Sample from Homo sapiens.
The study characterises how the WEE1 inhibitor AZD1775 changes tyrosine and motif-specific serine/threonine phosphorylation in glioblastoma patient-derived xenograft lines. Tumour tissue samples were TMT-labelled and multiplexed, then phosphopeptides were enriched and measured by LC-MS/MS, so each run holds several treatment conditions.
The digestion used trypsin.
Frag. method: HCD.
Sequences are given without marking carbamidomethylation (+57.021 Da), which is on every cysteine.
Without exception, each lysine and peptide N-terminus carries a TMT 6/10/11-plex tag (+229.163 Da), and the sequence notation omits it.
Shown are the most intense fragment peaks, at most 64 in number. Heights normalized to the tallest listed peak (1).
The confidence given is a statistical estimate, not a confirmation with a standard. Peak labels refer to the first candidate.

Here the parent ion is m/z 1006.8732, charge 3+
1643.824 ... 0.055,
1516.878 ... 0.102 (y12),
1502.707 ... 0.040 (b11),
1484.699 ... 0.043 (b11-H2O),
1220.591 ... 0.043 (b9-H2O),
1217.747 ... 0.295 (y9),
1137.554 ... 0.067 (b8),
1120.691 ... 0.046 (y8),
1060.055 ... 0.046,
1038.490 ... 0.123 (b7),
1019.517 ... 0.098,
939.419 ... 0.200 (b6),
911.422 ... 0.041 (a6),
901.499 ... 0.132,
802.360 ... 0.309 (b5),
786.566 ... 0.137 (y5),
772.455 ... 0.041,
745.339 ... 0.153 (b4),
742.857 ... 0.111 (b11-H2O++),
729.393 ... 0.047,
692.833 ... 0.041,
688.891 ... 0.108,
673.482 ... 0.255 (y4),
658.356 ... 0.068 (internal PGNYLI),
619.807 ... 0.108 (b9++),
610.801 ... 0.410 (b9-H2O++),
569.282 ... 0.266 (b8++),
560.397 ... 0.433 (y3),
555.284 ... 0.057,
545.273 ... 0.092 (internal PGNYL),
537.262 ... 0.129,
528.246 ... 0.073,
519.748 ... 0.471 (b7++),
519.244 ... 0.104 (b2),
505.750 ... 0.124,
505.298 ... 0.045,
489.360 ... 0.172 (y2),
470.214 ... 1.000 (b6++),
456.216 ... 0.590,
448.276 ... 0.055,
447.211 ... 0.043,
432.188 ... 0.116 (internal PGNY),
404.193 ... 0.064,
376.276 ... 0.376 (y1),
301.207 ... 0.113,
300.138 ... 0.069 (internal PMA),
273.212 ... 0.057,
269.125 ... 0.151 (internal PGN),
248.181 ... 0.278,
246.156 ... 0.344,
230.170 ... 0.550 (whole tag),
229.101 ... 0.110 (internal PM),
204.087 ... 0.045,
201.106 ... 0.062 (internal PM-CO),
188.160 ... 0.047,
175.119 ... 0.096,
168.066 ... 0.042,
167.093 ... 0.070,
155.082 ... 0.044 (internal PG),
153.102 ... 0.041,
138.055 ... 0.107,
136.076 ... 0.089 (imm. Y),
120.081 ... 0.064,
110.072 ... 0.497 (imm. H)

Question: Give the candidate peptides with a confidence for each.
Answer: ECPEGHVVTYTPMAPGNYLIAIK (prob. 0.99)

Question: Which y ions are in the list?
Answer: y1, y2, y3, y4, y5, y8, y9 and y12.

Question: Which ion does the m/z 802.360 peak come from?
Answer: The peak at m/z 802.360 is the ion b5, which here means the first 5 residues (ECPEG), charge 1+.

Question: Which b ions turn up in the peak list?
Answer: b2, b4, b5, b6, b7, b8, b9 and b11.

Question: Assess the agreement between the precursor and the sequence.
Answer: The expected m/z is 1006.8660, making the error +7.2 ppm.